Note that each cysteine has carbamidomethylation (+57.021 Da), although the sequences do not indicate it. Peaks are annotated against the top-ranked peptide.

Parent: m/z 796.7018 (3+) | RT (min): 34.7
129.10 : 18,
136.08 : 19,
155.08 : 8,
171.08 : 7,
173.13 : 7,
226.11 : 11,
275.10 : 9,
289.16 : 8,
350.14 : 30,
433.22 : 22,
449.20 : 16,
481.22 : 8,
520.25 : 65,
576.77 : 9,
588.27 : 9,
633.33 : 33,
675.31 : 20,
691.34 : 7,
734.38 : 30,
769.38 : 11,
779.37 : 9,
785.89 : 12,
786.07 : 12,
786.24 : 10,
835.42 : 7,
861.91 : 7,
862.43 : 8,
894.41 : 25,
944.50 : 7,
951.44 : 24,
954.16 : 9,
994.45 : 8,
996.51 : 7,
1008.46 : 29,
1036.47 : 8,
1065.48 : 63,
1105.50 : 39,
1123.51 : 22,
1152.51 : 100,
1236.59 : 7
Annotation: 289.16 = y3; 433.22 = y5; 520.25 = y6; 633.33 = y7; 734.38 = y8; 894.41 = y9; 951.44 = y10; 1008.46 = y11; 1065.48 = y12; 1152.51 = y13; 576.77 = y13^2; 350.14 = b3; 449.20 = b4; 691.34 = b7; 1036.47 = b12; 1123.51 = b13; 1236.59 = b14; 275.10 = b2-H2O; 481.22 = b11-H2O^2; 1105.50 = b13-H2O; 136.08 = Y immonium
Proposed peptide: [+42.0106]-SYGVKGGGSSGGSISGGGCTISGSGGR
Confidence in the match: 0.99
Modifications: acetylation on the N-terminus; Chemical formula: C94H154N32O39S; Calculated monoisotopic mass: 2387.0772 Da; Mass error: +2.7 ppm; Precursor neutral mass: 2387.084 Da; Order not shown by the fragments: S1-G3, K5-G7, G8-G12, G23-S24, G25-R27

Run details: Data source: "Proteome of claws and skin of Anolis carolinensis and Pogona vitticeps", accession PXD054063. The study's record names Anolis carolinensis and Pogona vitticeps. The study tests whether genes linked to claws (hair keratin homologs and epidermal differentiation complex genes EDYM1 and EDCCs) are expressed as proteins in lizard claws. Claws or claw-bearing toes and skin of the green anole and bearded dragon were compared by shotgun proteomics. Recorded for this sample: material: back skin. enzyme=trypsin. Fragmentation: HCD; instrument: Orbitrap Exploris 480.